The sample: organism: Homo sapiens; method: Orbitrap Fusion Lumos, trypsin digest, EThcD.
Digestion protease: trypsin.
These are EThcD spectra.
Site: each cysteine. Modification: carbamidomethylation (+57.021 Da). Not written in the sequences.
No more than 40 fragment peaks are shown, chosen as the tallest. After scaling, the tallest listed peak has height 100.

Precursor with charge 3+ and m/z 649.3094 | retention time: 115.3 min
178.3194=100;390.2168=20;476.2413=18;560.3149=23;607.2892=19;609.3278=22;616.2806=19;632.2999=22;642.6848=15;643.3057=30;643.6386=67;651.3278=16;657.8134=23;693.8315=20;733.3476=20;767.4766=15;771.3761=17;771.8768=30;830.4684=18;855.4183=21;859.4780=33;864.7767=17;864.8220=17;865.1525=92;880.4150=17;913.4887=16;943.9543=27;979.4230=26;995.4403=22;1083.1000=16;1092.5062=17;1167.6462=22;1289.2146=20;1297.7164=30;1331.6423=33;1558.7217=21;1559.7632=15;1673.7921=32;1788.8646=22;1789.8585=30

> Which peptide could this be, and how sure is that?
KPM(ox)NFGFLDFTNLDDR (prob. 0.99)

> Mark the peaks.
390.2168 [c3], 476.2413 [b8++], 607.2892 [b10++], 616.2806 [z5], 632.2999 [y5], 643.3057 [precursor-H2O+++], 643.6386 [precursor-NH3+++], 651.3278 [c5], 657.8134 [b11++], 733.3476 [y6], 771.3761 [b13++], 771.8768 [b13++ isotope], 855.4183 [c7], 880.4150 [y7], 979.4230 [z8], 995.4403 [y8], 1092.5062 [z9], 1331.6423 [c11], 1558.7217 [z13+H], 1673.7921 [c14]

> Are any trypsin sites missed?
There are none.

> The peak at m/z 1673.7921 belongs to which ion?
That peak, m/z 1673.7921, is c14: the first 14 residues (KPMNFGFLDFTNLD), charge 1+.